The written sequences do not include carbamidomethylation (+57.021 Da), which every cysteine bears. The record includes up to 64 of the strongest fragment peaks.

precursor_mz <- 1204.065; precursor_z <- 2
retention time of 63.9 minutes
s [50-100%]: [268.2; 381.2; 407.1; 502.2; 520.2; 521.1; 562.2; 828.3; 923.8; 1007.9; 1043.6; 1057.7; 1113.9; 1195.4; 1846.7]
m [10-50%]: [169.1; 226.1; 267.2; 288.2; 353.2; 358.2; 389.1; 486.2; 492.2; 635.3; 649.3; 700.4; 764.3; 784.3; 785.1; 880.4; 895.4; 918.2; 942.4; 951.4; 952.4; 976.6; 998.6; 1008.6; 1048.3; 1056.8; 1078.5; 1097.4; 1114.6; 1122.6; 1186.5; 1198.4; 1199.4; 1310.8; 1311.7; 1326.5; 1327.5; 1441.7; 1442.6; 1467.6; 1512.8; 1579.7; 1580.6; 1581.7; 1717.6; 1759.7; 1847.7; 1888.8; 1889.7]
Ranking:
- YDKIEDMAMMTHLHEPAVLY	99%
Mods: none; Cleavages seen: 11 of 19; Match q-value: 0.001; Termini: one end was not made by the enzyme
Fragment matches:
mz,ion
520.2,b4+
562.2,y5+
828.3,y7+
502.2,b4-H2O+
407.1,b3+
1195.4,precursor-H2O++
649.3,b5+
880.4,y15++
492.2,a4+
389.1,b3-H2O+
1441.7,y12+
764.3,b6+
1512.8,y13+
1442.6,y12+ M+1
1579.7,b13+
1310.8,y11+
1122.6,y19++
1097.4,b9+
1311.7,y11+ M+1
895.4,b7+
1078.5,y9+

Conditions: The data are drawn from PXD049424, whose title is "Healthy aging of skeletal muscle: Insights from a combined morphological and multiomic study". Sample organism: Homo sapiens. Sample details: material: skeletal muscle biopsy; clinical group: healthy (no neuromuscular disorder); extract: whole tissue protein lysate, tryptic digest. The proteins underwent trypsin digestion. Recorded with HCD fragmentation (instrument: Orbitrap Fusion Lumos). Low-resolution MS/MS; allow 0.5 m/z on fragment masses.